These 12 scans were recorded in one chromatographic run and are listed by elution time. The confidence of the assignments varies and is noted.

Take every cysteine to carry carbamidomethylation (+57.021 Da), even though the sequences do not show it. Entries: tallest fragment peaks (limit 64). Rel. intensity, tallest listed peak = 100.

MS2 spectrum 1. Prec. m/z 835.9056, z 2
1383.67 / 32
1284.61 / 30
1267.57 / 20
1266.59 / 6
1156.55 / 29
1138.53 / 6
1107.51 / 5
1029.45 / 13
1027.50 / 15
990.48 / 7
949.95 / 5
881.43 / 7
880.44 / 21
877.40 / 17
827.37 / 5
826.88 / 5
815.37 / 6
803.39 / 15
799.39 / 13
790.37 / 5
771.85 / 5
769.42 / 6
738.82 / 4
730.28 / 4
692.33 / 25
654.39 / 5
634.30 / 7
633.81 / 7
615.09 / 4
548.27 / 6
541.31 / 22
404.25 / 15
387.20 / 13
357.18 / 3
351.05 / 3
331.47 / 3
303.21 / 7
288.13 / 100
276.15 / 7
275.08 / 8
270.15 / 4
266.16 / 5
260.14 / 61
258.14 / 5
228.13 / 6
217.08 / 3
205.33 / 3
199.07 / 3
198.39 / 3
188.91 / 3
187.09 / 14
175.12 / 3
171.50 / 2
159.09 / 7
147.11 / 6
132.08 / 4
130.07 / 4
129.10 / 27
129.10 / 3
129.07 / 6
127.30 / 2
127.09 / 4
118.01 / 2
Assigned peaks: 129.10 (y1-H2O) | 147.11 (y1) | 159.09 (Imm-W) | 228.13 (int. VQ) | 258.14 (y2-H2O) | 260.14 (a2) | 266.16 (int. HK) | 276.15 (y2) | 288.13 (b2) | 357.18 (int. VQE) | 387.20 (b3) | 404.25 (y3) | 541.31 (y4) | 633.81 (y10-H2O 2+) | 634.30 (y10-NH3 2+) | 654.39 (y5) | 692.33 (y11 2+) | 769.42 (y6) | 880.44 (y7-H2O) | 881.43 (y7-NH3) | 1027.50 (y8) | 1138.53 (y9-H2O) | 1156.55 (y9) | 1266.59 (y10-H2O) | 1267.57 (b10) | 1284.61 (y10) | 1383.67 (y11)
Interpretation: TWVQEEEDIHKEK
Confidence: near certain, 99%
Calculated monoisotopic mass: 1669.7948 Da; Precursor neutral mass: 1669.797 Da

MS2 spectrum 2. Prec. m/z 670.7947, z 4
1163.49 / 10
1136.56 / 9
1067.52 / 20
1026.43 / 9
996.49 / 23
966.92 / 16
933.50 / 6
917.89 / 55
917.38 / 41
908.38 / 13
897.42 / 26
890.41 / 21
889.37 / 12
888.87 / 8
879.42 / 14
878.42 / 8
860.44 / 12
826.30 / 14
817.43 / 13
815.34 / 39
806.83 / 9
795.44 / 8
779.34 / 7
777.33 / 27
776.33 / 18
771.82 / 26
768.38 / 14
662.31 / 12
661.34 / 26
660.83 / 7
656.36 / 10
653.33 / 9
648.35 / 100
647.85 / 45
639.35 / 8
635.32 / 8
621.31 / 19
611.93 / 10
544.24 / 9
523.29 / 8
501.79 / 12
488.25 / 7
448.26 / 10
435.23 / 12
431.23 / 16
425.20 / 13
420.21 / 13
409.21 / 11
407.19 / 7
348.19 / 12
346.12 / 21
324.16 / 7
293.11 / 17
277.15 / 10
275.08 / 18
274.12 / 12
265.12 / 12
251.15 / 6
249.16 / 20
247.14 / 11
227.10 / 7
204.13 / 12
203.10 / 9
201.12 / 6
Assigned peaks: 204.13 (y2) | 420.21 (y4) | 544.24 (b5-H2O) | 611.93 (y17 3+) | 771.82 (y14 2+) | 806.83 (y15-NH3 2+) | 815.34 (y15 2+) | 826.30 (y7) | 888.87 (y16 2+) | 908.38 (y17-H2O 2+) | 917.38 (y17 2+) | 917.89 (y17 2+ 13C) | 966.92 (y18 2+) | 1026.43 (y9) | 1163.49 (y10)
Interpretation: (carb)-N(deam)STKSWVGFSGGQHHTVCMDSEGK
Confidence: very likely, 85%
Calculated monoisotopic mass: 2679.1442 Da; Precursor neutral mass: 2679.150 Da

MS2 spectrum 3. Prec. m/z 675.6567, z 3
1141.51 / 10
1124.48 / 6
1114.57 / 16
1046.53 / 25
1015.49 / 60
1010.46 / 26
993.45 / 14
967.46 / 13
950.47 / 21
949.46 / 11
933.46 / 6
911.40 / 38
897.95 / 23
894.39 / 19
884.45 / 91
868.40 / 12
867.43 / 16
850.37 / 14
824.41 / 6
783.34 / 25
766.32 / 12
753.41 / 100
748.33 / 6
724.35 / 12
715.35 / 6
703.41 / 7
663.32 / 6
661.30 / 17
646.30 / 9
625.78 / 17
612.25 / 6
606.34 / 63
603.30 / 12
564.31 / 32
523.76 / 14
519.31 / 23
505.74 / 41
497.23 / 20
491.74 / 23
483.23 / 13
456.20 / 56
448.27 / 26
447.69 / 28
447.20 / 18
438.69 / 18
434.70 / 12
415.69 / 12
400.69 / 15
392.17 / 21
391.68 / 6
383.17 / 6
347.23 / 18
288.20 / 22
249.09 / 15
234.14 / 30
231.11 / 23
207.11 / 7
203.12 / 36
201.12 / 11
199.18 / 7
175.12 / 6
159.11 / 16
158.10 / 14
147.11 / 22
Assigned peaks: 147.11 (y1) | 201.12 (int. LS) | 203.12 (int. VM-CO) | 231.11 (int. VM) | 234.14 (y2) | 347.23 (y3) | 383.17 (b6-H2O 2+) | 392.17 (b6 2+) | 447.20 (b7-H2O 2+) | 447.69 (b7-NH3 2+) | 448.27 (y4) | 456.20 (b7 2+) | 497.23 (b8-NH3 2+) | 505.74 (b8 2+) | 519.31 (y5) | 606.34 (y6) | 753.41 (y7) | 766.32 (b6-NH3) | 783.34 (b6) | 884.45 (y8) | 911.40 (b7) | 993.45 (b8-NH3) | 1015.49 (y9) | 1114.57 (y10) | 1124.48 (b9-NH3) | 1141.51 (b9)
Interpretation: (carb)-M(ox)TPHEKQVMMFSATLSK
Confidence: likely, 70%
Competing matches: M(ox)TPHEK(carb)QVMMFSATLSK (long shot, 30%)
The site of the modification is ambiguous.
Precursor neutral mass: 2023.948 Da

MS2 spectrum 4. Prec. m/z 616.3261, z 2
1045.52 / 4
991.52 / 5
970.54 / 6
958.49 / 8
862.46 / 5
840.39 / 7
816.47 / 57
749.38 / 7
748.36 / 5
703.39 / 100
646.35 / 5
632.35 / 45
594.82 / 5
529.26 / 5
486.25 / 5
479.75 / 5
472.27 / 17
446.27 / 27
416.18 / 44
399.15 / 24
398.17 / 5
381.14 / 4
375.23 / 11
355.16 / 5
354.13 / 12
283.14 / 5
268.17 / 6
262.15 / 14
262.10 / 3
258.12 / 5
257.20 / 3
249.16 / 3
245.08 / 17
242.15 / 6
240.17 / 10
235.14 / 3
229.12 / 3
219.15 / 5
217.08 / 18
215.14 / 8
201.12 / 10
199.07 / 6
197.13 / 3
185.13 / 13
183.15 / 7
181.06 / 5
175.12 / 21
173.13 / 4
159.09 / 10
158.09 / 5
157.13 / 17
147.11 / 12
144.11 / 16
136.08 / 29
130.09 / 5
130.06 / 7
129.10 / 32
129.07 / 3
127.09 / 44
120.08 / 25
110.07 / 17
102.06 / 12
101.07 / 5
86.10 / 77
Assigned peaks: 86.10 (Imm-L/I) | 102.06 (Imm-E) | 157.13 (int. IA-CO) | 158.09 (y1-NH3) | 159.09 (Imm-W) | 173.13 (int. LS-CO) | 175.12 (y1) | 185.13 (int. IA) | 201.12 (int. LS) | 258.12 (int. AW) | 262.15 (y2) | 375.23 (y3) | 398.17 (b3-H2O) | 399.15 (b3-NH3) | 416.18 (b3) | 446.27 (y4) | 529.26 (b4) | 632.35 (y5) | 703.39 (y6) | 816.47 (y7) | 840.39 (b7-NH3)
Interpretation: (carb)-DEKIAWALSR
Confidence: very likely, 90%
Competing matches: DEK(carb)IAWALSR (long shot, 10%)
The site of the modification is ambiguous.
Calculated monoisotopic mass: 1230.6357 Da; Precursor neutral mass: 1230.638 Da

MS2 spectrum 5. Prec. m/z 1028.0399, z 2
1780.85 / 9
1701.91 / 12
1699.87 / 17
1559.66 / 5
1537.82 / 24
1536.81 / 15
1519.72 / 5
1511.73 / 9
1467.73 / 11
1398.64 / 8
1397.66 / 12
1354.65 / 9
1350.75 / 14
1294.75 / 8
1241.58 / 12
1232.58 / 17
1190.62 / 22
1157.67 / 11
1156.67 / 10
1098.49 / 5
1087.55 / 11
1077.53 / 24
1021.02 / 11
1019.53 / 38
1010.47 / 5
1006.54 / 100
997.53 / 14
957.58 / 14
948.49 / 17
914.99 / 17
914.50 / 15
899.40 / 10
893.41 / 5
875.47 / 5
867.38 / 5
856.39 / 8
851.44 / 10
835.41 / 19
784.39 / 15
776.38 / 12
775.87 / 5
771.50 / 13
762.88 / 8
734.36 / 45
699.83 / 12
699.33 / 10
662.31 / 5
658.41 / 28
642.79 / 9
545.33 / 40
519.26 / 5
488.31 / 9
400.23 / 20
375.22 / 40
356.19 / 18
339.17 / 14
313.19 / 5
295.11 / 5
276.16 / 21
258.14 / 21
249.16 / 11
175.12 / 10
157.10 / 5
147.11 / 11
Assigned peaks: 147.11 (y1) | 258.14 (y2-H2O) | 276.16 (y2) | 339.17 (b3-NH3) | 356.19 (b3) | 375.22 (y3) | 488.31 (y4) | 519.26 (b4) | 545.33 (y5) | 642.79 (b11 2+) | 658.41 (y6) | 699.33 (b12 2+) | 699.83 (b12 2+ 13C) | 771.50 (y7) | 775.87 (b14-NH3 2+) | 784.39 (b14 2+) | 899.40 (b8) | 914.50 (y16 2+) | 957.58 (y8) | 1019.53 (precursor-NH3 2+) | 1098.49 (b10) | 1156.67 (y10) | 1157.67 (y10 13C) | 1350.75 (y12) | 1397.66 (b12) | 1536.81 (y14) | 1537.82 (y14 13C) | 1699.87 (y15)
Interpretation: (carb)-SPKYGEGHQAWIIGIVEK
Confidence: near certain, 99%
Calculated monoisotopic mass: 2054.0585 Da; Precursor neutral mass: 2054.065 Da

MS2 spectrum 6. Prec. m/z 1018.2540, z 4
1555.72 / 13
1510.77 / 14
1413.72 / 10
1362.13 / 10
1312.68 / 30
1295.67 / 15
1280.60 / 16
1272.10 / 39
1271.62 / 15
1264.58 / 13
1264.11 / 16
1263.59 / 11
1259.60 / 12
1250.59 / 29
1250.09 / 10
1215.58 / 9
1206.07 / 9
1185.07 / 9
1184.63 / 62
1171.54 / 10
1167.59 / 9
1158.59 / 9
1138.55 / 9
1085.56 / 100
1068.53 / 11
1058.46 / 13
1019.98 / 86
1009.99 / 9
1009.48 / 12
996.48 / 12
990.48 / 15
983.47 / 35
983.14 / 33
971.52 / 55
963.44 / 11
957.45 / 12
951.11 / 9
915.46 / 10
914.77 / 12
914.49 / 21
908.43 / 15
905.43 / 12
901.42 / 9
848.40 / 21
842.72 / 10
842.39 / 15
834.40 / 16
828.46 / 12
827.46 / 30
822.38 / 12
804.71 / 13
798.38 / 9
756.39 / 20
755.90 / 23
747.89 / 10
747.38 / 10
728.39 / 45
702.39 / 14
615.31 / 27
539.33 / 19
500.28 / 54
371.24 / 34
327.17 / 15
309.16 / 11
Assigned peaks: 309.16 (int. PTQ-H2O) | 327.17 (int. PTQ) | 371.24 (y3) | 500.28 (y4) | 615.31 (y5) | 728.39 (y6) | 747.38 (y14-NH3 2+) | 755.90 (y14 2+) | 827.46 (y7) | 914.49 (y8) | 971.52 (y9) | 1068.53 (y10-NH3) | 1085.56 (y10) | 1167.59 (y11-NH3) | 1184.63 (y11) | 1272.10 (b21-NH3 2+) | 1280.60 (b21 2+) | 1295.67 (y12-NH3) | 1312.68 (y12) | 1413.72 (y13) | 1510.77 (y14)
Interpretation: (carb)-QHCKIEIHEQEAILHNFSSTNPTQVNGSVIDEPVR
Confidence: very likely, 90%
Calculated monoisotopic mass: 4068.9712 Da; Precursor neutral mass: 4068.987 Da

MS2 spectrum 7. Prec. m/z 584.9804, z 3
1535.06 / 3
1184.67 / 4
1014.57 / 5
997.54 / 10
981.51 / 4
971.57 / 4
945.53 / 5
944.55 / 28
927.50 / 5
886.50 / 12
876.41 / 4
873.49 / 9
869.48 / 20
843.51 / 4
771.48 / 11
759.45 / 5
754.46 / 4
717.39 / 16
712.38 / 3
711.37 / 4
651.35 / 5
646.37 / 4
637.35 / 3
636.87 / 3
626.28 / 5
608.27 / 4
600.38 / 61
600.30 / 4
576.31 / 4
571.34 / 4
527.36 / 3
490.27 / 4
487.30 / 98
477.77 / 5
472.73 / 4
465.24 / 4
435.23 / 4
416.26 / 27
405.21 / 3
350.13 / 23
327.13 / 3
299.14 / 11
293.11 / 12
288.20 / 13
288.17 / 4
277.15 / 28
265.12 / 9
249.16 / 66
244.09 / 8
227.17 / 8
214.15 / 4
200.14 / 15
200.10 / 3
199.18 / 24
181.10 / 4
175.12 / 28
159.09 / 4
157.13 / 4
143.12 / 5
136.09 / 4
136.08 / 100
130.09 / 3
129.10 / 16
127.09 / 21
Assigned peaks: 136.08 (Imm-Y) | 175.12 (y1) | 200.10 (int. AQ) | 244.09 (int. QD) | 249.16 (a2) | 265.12 (int. YE-CO) | 277.15 (b2) | 288.20 (y2) | 293.11 (int. YE) | 299.14 (int. YY-CO) | 327.13 (int. YY) | 350.13 (int. YEG) | 416.26 (y3) | 487.30 (y4) | 600.38 (y5) | 608.27 (b5-H2O) | 626.28 (b5) | 754.46 (y6-NH3) | 771.48 (y6) | 869.48 (y7-NH3) | 886.50 (y7) | 997.54 (y8-NH3) | 1014.57 (y8) | 1184.67 (y10)
Interpretation: LYYEGLQDK(carb)LAQIR
Confidence: near certain, 99%
Calculated monoisotopic mass: 1751.9206 Da; Precursor neutral mass: 1751.919 Da

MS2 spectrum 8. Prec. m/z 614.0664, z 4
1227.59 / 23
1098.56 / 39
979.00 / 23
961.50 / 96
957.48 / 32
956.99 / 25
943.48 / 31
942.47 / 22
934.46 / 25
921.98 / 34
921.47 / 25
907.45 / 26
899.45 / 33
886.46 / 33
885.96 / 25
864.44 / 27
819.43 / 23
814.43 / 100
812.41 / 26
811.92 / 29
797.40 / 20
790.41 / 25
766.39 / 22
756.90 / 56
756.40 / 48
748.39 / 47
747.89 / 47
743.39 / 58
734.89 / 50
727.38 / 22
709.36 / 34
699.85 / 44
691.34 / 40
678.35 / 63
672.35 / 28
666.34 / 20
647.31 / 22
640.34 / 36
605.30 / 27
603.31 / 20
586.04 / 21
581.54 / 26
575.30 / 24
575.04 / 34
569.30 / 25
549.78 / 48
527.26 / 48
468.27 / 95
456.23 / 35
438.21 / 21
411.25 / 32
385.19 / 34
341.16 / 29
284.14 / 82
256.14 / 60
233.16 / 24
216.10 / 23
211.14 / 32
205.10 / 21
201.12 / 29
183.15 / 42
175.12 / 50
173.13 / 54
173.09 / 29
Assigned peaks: 175.12 (y1) | 385.19 (int. PWT) | 411.25 (y3) | 456.23 (int. PWTA) | 468.27 (y4) | 527.26 (int. PWTAA) | 549.78 (y9 2+) | 575.04 (y20 4+) | 575.30 (y20 4+ 13C) | 605.30 (y10-H2O 2+) | 678.35 (b12 2+) | 734.89 (y12 2+) | 743.39 (y6) | 766.39 (y20 3+) | 790.41 (y13-NH3 2+) | 797.40 (y7-NH3) | 814.43 (y7) | 885.96 (y15 2+) | 886.46 (y15 2+ 13C) | 921.47 (y16 2+) | 921.98 (y16 2+ 13C) | 956.99 (y17 2+) | 961.50 (y8) | 1098.56 (b10) | 1227.59 (y10)
Interpretation: (carb)-IPWTAASSQLKEHFAQFGHVR
Confidence: very likely, 90%
Competing matches: IPWTAASSQLK(carb)EHFAQFGHVR (long shot, 5%)
The site of the modification is ambiguous.
Calculated monoisotopic mass: 2452.2400 Da; Precursor neutral mass: 2452.236 Da

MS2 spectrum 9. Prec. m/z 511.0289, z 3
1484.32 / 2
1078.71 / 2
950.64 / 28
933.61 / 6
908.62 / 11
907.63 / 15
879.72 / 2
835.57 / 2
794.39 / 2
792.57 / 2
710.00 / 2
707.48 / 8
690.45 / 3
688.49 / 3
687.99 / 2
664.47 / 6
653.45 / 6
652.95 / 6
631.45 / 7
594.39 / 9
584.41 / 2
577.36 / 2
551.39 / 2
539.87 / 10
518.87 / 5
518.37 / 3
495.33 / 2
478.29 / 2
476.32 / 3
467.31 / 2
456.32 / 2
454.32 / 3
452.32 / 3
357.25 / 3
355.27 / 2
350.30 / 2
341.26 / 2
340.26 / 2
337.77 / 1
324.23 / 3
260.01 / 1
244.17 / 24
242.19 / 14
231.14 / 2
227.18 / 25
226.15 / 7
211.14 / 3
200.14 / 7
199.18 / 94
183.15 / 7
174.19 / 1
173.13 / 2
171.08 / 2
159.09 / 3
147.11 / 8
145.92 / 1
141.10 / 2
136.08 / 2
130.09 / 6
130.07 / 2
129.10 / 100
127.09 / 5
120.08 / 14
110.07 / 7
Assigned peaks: 129.10 (a1) | 130.09 (y1-NH3) | 147.11 (y1) | 226.15 (y2-H2O) | 242.19 (a2) | 244.17 (y2) | 324.23 (int. PII) | 340.26 (int. ILL) | 341.26 (int. IKV) | 355.27 (a3) | 357.25 (y3) | 452.32 (int. LLKP) | 454.32 (y8 2+) | 456.32 (y4) | 518.37 (y9 2+) | 551.39 (int. PIIKV) | 584.41 (y5) | 631.45 (y11 2+) | 664.47 (int. PIIKVL) | 687.99 (y12 2+) | 688.49 (y12 2+ 13C) | 907.63 (y8)
Interpretation: (carb)-IILLKPIIKVLPK
Confidence: very likely, 95%
Calculated monoisotopic mass: 1530.0637 Da; Precursor neutral mass: 1530.065 Da

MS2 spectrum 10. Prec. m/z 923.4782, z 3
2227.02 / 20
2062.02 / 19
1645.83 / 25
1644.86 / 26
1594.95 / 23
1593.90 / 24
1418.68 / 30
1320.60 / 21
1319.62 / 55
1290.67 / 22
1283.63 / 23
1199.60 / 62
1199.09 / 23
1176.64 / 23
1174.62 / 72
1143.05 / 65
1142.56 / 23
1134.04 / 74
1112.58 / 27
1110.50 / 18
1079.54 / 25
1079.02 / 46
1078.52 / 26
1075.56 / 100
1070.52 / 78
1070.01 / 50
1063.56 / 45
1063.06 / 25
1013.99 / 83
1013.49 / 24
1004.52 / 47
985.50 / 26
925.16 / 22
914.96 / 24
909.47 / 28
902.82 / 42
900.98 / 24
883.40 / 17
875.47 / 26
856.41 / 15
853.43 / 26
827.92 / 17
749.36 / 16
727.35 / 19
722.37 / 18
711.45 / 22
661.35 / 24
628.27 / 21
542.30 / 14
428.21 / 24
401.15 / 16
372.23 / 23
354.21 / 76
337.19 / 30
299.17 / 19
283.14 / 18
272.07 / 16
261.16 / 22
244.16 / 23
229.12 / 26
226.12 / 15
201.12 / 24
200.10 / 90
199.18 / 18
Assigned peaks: 226.12 (b2-H2O) | 261.16 (y2) | 354.21 (b3-H2O) | 372.23 (b3) | 428.21 (int. ALEN) | 661.35 (y6) | 853.43 (y16-H2O 2+) | 875.47 (y8) | 1004.52 (y9) | 1013.99 (y19 2+) | 1070.01 (y20-NH3 2+) | 1070.52 (y20-NH3 2+ 13C) | 1075.56 (y10) | 1078.52 (y20 2+) | 1079.02 (y20 2+ 13C) | 1134.04 (y21-NH3 2+) | 1142.56 (y21 2+) | 1174.62 (y11) | 1199.09 (y22 2+) | 1199.60 (y22 2+ 13C)
Interpretation: (carb)-ISKLQEDTSAHQNVVAETLSALENK
Confidence: very likely, 85%
Calculated monoisotopic mass: 2767.3988 Da; Precursor neutral mass: 2767.413 Da

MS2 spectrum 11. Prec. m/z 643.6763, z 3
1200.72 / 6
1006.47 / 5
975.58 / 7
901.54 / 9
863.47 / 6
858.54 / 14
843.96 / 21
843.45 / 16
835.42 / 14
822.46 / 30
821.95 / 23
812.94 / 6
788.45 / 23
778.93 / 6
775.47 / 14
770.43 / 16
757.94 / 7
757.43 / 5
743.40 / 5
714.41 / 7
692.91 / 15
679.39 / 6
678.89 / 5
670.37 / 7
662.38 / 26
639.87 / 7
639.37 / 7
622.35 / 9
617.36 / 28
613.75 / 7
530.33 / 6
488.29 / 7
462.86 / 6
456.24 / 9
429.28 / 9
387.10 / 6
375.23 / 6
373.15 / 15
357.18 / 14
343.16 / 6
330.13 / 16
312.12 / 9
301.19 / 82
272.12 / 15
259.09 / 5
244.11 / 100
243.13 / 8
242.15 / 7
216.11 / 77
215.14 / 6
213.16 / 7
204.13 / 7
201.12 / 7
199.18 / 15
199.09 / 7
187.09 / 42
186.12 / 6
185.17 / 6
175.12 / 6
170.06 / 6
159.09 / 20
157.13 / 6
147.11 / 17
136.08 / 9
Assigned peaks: 147.11 (y1) | 159.09 (Imm-W) | 185.17 (int. VI-CO) | 186.12 (y2-H2O) | 204.13 (y2) | 213.16 (int. VI) | 215.14 (int. LE-CO) | 216.11 (a2) | 243.13 (int. LE) | 244.11 (b2) | 259.09 (int. EE) | 301.19 (y3) | 312.12 (int. EEA-H2O) | 330.13 (int. EEA) | 357.18 (int. LEN) | 373.15 (b3) | 429.28 (y4) | 456.24 (int. LENV) | 530.33 (y5) | 617.36 (y6) | 622.35 (y11 2+) | 678.89 (y12 2+) | 679.39 (y12 2+ 13C) | 714.41 (y13 2+) | 770.43 (y14-NH3 2+) | 778.93 (y14 2+) | 843.45 (y15 2+) | 843.96 (y15 2+ 13C) | 901.54 (y8)
Interpretation: GWEEALENVIK(carb)STKPGK
Confidence: very likely, 95%
Calculated monoisotopic mass: 1928.0003 Da; Precursor neutral mass: 1928.007 Da

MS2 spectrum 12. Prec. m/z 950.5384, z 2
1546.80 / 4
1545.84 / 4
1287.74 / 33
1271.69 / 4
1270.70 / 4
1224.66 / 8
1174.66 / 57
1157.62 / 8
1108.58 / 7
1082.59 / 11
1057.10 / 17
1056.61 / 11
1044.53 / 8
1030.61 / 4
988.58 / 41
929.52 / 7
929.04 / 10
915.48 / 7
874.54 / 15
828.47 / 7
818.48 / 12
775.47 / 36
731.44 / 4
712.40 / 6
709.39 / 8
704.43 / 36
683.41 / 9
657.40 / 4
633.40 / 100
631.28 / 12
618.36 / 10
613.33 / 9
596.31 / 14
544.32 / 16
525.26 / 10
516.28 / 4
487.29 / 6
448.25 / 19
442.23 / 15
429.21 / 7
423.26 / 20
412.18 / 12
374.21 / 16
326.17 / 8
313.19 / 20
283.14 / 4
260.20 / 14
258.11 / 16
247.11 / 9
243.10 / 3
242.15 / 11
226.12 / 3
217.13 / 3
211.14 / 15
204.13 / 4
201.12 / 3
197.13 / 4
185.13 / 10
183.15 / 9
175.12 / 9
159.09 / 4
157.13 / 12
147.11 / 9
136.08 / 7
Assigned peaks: 136.08 (Imm-Y) | 147.11 (y1) | 157.13 (a2) | 159.09 (Imm-W) | 183.15 (int. PL-CO) | 185.13 (b2) | 211.14 (int. PL) | 242.15 (int. LQ) | 258.11 (int. QE) | 260.20 (y2) | 313.19 (b3) | 374.21 (int. PLY) | 423.26 (y3) | 429.21 (int. QEK(carb)) | 442.23 (b4) | 487.29 (int. PLYL) | 596.31 (b5-NH3) | 613.33 (b5) | 633.40 (y5) | 704.43 (y6) | 709.39 (b6-NH3) | 775.47 (y7) | 874.54 (y8) | 988.58 (y9) | 1108.58 (b9-NH3) | 1157.62 (y10-NH3) | 1174.66 (y10) | 1270.70 (y11-NH3) | 1287.74 (y11)
Interpretation: ALQEK(carb)LWNVAAPLYLK
Confidence: near certain, 99%
Calculated monoisotopic mass: 1899.0618 Da; Precursor neutral mass: 1899.062 Da

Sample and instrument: The sample was prepared from Homo sapiens. Sample details: strain: LoVo. The sample was digested using trypsin. Peptide fragmentation: HCD.